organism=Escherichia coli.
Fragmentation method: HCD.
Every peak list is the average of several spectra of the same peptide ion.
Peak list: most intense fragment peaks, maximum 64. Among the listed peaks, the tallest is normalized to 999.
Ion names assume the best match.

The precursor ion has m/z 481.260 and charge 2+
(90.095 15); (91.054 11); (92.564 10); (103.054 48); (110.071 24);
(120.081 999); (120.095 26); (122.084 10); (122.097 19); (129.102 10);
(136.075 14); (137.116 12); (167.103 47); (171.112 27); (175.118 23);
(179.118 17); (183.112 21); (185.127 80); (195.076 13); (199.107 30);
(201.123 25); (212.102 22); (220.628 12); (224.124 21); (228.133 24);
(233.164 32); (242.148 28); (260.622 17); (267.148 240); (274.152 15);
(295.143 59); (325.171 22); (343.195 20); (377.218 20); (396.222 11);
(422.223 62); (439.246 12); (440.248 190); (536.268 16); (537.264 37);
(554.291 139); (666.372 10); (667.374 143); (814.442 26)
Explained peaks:
mz,ion
120.081,imm(F)
171.112,int(PT-CO)
185.127,y1
199.107,int(PT)
212.102,int(NP)
220.628,y4^2+
228.133,int(IN)
242.148,y2
267.148,a2
295.143,b2
343.195,y3
440.248,y4
537.264,y5-NH3
554.291,y5
667.374,y6
814.442,y7
Possible sequences:
1) FFINPTGR[+10.0083] (confidence 99%)
Modified residues: a heavy SILAC label on R8 | Chemical formula: C39[13C]6H66N8[15N]4O11 | Backbone bonds with an ion: 7 of 7 | Protein match: S-adenosylmethionine synthase (metK, P0A817) | Species: Escherichia coli | Residues the ladder does not order: none